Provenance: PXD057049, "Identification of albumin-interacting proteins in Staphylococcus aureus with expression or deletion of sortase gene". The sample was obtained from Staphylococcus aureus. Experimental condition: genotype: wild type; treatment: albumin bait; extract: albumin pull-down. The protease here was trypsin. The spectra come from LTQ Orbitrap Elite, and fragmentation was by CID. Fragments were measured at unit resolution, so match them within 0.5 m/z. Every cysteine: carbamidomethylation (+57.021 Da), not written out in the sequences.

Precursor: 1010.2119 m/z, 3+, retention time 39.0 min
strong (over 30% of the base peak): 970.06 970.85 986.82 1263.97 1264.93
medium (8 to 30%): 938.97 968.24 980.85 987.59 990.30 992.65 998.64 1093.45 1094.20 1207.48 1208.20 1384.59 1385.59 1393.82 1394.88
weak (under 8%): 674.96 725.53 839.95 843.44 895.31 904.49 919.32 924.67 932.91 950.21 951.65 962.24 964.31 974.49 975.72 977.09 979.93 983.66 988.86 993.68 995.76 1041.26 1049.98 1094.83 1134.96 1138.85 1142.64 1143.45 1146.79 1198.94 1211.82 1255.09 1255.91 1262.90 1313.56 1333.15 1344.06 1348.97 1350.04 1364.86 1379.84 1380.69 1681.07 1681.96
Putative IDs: {"TNSTVIEVSYEKDITPITLSTINKHPK": "tentative", "TNSTVIEVSYEKDITPITLSTLNKHPK": "tentative"}
Measured neutral mass: 3027.614 Da
Annotated peaks under the best match:
m/z 924.67: y8
m/z 938.97: y25+++
m/z 968.24: y17++
m/z 1093.45: y19++
m/z 1142.64: y20++
m/z 1207.48: y21++
m/z 1263.97: y22++
m/z 1348.97: y12
m/z 1350.04: y12 M+1
m/z 1384.59: b25-H2O++ or b25-NH3++